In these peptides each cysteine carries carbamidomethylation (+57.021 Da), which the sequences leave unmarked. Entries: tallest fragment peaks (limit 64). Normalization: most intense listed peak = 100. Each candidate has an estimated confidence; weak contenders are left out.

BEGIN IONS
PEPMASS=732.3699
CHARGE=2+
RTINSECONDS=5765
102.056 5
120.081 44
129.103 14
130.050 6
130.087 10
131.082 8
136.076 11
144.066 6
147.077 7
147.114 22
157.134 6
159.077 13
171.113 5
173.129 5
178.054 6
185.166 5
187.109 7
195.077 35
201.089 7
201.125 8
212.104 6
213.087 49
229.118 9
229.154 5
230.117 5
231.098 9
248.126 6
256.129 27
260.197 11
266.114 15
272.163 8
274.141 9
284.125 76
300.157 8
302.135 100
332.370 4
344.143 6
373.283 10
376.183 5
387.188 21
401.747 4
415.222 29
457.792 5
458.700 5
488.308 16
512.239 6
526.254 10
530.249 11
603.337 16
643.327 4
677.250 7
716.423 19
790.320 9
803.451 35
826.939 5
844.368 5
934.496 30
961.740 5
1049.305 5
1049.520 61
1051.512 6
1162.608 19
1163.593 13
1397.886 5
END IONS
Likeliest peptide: (+42.01)-TSALDMSLDDLIK
Estimated probability: 99%
Mods: acetylation on the N-terminus; Backbone bonds with an ion: 12 of 12; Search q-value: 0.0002; Protein's organism: Marchantia polymorpha; Observed mass: 1462.725 Da; Residues the ladder does not order: none
Fragment annotation:
147.114  y1
260.197  y2
373.283  y3
488.308  y4
603.337  y5
716.423  y6
803.451  y7
934.496  y8
1049.520  y9
1162.608  y10
144.066  b1
231.098  b2
302.135  b3
415.222  b4
530.249  b5
129.103  y1-H2O
130.087  y1-NH3
213.087  b2-H2O
284.125  b3-H2O
512.239  b5-H2O
274.141  a3
131.082  int SA-CO
159.077  int SA
173.129  int SL-CO
201.125  int SL
229.118  int LD
272.163  int SAL
300.157  int ALD
344.143  int LDD
387.188  int SALD

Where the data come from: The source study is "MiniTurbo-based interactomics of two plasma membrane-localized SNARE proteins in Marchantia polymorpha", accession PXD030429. The sample was taken from Marchantia polymorpha. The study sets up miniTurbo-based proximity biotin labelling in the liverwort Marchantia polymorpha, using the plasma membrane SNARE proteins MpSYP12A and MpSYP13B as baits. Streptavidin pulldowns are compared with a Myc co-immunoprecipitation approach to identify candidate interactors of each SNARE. Streptavidin or Myc-Trap pulldown, on-bead trypsin digestion, stage-tip desalting; nanoLC C18 (EASY-nLC) coupled to Q Exactive (Plus), DDA Top10/Top15 HCD. Peptides were generated by digestion with trypsin. Peptides were fragmented with HCD and the spectra were recorded on Q Exactive.